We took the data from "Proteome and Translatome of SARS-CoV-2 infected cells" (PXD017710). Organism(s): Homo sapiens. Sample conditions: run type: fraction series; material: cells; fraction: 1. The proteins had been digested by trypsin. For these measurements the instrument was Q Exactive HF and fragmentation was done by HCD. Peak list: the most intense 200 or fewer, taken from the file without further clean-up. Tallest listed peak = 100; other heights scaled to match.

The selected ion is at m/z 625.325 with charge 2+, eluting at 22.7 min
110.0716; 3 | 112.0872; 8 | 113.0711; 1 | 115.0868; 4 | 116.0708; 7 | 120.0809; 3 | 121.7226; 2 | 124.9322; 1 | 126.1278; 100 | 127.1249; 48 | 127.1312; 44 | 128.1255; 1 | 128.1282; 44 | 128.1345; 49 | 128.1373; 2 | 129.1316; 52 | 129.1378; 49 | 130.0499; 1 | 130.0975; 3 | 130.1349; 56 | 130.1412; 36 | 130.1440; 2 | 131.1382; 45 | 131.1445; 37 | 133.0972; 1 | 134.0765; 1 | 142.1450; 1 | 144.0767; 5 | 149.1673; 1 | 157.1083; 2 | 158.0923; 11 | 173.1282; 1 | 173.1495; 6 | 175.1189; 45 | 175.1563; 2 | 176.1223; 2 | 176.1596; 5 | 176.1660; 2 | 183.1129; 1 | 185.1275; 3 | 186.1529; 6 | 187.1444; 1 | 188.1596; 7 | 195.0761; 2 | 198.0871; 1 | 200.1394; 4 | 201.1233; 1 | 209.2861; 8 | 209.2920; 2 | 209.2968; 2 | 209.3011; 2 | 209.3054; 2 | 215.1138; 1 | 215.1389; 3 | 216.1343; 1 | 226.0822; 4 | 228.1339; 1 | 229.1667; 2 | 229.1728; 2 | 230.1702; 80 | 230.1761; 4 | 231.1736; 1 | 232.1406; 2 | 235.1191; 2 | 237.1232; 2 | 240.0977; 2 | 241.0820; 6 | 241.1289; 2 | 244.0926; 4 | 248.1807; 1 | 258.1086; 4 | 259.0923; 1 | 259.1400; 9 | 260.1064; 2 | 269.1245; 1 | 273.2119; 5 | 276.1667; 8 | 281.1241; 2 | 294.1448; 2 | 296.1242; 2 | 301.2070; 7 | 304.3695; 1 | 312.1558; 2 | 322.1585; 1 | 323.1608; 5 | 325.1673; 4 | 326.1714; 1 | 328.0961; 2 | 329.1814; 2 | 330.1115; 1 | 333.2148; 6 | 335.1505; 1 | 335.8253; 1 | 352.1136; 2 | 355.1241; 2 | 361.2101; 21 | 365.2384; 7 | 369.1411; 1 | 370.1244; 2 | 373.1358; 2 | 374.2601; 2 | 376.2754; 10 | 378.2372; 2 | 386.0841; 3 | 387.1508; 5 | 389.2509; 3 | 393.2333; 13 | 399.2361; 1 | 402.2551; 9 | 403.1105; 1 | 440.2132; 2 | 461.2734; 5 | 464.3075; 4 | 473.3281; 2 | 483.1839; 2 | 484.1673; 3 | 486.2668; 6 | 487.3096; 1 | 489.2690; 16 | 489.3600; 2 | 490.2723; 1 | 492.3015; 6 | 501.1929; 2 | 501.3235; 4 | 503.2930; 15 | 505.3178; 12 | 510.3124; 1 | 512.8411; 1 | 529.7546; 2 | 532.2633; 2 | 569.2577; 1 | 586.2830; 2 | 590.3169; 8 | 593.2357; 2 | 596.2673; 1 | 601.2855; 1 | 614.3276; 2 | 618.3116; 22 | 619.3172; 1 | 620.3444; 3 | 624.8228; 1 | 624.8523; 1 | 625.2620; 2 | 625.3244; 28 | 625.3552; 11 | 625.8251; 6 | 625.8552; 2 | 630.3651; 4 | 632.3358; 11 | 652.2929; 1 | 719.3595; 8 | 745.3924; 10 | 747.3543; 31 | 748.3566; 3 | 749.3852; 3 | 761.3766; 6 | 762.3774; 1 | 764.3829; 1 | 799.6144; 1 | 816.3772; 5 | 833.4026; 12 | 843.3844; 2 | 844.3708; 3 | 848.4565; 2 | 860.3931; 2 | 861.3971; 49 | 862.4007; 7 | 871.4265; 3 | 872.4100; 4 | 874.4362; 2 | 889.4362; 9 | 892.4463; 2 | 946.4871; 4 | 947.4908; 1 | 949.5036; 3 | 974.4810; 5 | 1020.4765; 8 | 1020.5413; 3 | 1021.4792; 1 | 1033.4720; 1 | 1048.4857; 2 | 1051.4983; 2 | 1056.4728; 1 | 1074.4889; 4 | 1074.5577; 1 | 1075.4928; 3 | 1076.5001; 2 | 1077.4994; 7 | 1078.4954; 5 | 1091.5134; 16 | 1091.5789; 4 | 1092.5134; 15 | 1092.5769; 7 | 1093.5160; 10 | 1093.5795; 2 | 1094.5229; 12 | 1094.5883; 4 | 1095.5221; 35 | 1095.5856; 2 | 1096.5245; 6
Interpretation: [TMT6plex]-MQEENITR
Confidence: secure
Alternatives: n/a
Modified residues: a TMT 6/10/11-plex tag on the N-terminus | Elemental formula: C48[13C]4H89N14[15N]O18S | Monoisotopic mass: 1248.6335 Da | Share of listed intensity explained: 68% | Bond coverage: 7 of 7 | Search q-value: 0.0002 | Protein match: DNA-directed RNA polymerases I, II, and III subunit RPABC1 (POLR2E, P19388) | Position in protein: 94-101 | Taxon: Homo sapiens
Peaks accounted for:
112.0872  imm(R-NH3)
126.1278  tag reporter
127.1249  tag reporter
127.1312  tag reporter
128.1255  tag reporter
128.1282  tag reporter
128.1345  tag reporter
128.1373  tag reporter
129.1316  tag reporter
129.1378  tag reporter
130.1349  tag reporter
130.1412  tag reporter
130.1440  tag reporter
131.1382  tag reporter
131.1445  tag reporter
157.1083  y1-H2O+
158.0923  y1-NH3+
175.1189  y1+
176.1223  y1+ 13C
230.1702  cleaved tag
231.1736  cleaved tag 13C
259.1400  y2-NH3+
276.1667  y2+
329.1814  internal-NIT
333.2148  a1+
355.1241  internal-EEN-H2O
361.2101  b1+
369.1411  internal-QEE-H2O
373.1358  internal-EEN
387.1508  internal-QEE
389.2509  y3+
461.2734  a2+
486.2668  y4-NH3+
489.2690  b2+
490.2723  b2+ 13C
501.1929  internal-QEEN
503.2930  y4+
590.3169  a3+
601.2855  b3-NH3+
614.3276  y5-H2O+
618.3116  b3+
619.3172  b3+ 13C
625.3244  precursor++
625.8251  precursor++ 13C
632.3358  y5+
719.3595  a4+
747.3543  b4+
748.3566  b4+ 13C
761.3766  y6+
762.3774  y6+ 13C
833.4026  a5+
843.3844  b5-H2O+
844.3708  b5-NH3+
861.3971  b5+
862.4007  b5+ 13C
871.4265  y7-H2O+
872.4100  y7-NH3+
889.4362  y7+
946.4871  a6+
947.4908  a6+ 13C
974.4810  b6+
Apparently also in the isolation window: [TMT6plex]-ATVEDEK[TMT6plex], charge 2, m/z 625.36; its peaks: y1+ 376.2754, b2+ 402.2551, b3+ 501.3235, y2+ 505.3178, y3+ 620.3444, b4+ 630.3651, b5+ 745.3924, y4+ 749.3852, y5+ 848.4565, b6+ 874.4362, y6+ 949.5036